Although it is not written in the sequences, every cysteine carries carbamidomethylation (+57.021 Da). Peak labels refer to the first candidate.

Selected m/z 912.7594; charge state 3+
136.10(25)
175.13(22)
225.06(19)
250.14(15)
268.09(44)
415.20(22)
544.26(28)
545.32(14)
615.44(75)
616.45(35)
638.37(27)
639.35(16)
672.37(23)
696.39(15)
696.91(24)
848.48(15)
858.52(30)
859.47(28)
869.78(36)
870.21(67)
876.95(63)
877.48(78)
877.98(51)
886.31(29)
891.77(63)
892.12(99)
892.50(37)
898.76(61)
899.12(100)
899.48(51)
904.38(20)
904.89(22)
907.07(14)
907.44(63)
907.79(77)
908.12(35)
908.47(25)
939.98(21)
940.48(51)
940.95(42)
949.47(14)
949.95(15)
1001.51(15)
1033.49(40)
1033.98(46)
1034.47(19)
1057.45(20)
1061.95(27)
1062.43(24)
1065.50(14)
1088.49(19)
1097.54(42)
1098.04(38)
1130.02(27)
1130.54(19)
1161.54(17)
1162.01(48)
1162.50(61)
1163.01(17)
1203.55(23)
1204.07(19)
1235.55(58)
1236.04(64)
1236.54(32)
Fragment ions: 175.13 y(1) +R | 615.44 y(5) | 886.31 y(7) +RD | 1033.49 y(8) +M(ox) | 696.39 y(11)++ +CVV | 939.98 y(16)++ | 1162.01 y(19)++ +EQW | 1235.55 y(20)++ +F | 869.78 y(21)+++ +H | 268.09 b(2) +(carb)-SH | 415.20 b(3) +F | 544.26 b(4) +E | 672.37 b(5) +Q | 858.52 b(6) +W | 1061.95 b(17)++ | 250.14 b(2)-H2O | 907.07 p-H2O+++ | 616.45 y(5) 13C
Proposed peptide: (carb)-SHFEQWGTLTDCVVM(ox)RDPNTKR
Estimated confidence: 85%
Modifications: carbamylation on the N-terminus and oxidation on M15
Monoisotopic mass: 2735.2544 Da
Error: +0.7 ppm
Share of listed intensity explained: 25%
Bond coverage: 11 of 21
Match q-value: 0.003

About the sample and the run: Sample source (organism): Homo sapiens. Enzyme: trypsin. Data were collected with HCD fragmentation on Orbitrap Fusion Lumos. Expect fragment mass errors of up to 0.5 m/z.